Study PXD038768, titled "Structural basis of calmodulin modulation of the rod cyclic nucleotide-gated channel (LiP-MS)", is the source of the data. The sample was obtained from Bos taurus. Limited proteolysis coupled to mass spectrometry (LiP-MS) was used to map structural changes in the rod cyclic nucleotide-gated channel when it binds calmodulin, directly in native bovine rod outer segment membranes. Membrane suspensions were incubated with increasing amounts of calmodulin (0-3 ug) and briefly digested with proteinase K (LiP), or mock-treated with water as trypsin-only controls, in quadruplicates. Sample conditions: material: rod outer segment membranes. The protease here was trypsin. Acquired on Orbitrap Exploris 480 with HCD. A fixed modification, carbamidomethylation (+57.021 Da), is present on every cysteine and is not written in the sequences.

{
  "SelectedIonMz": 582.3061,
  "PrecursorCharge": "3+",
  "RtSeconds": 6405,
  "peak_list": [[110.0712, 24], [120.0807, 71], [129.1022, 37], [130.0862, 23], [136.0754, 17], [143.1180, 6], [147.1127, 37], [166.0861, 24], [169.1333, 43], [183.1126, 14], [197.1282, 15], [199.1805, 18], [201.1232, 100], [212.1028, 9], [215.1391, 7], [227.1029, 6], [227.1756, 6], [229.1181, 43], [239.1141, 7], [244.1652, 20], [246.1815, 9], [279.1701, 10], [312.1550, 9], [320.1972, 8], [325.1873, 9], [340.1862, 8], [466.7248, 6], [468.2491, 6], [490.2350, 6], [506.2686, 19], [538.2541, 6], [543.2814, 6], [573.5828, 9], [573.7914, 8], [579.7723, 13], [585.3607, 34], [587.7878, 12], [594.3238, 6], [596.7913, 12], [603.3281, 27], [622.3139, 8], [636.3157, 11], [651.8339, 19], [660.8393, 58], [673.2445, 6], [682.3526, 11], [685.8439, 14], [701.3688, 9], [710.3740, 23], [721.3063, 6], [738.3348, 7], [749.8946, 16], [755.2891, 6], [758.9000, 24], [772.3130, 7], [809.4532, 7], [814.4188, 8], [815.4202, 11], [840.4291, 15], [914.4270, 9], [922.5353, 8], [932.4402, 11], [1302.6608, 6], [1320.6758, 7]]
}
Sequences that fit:
1. VEPVDGVVLVDPELVK with a calcium ion in place of two protons (+37.947 Da) (unlocalised) [0.90]
Source protein: S-arrestin (SAG, P08168) | Position in protein: 38-53 | Organism: Bos taurus | Neutral mass: 1743.896 Da
Matched peaks:
- y1-H2O, 129.1022
- y1-NH3, 130.0862
- y1, 147.1127
- int(PV-CO), 169.1333
- int(PV), 197.1282
- a2, 201.1232
- int(EP), 227.1029
- b2, 229.1181
- y2, 246.1815
- int(PVD), 312.1550
- int(PEL), 340.1862
- int(PVDGV), 468.2491
- y14+++, 506.2686
- y5, 585.3607
- y11-H2O++, 594.3238
- y11++, 603.3281
- y12-H2O++, 651.8339
- y12++, 660.8393
- y13-H2O++, 701.3688
- y13++, 710.3740
- y6-NH3, 721.3063
- y6, 738.3348
- y14-H2O++, 749.8946
- y14++, 758.9000
- y15-H2O++, 814.4188
- y12-H2O, 1302.6608
- y12, 1320.6758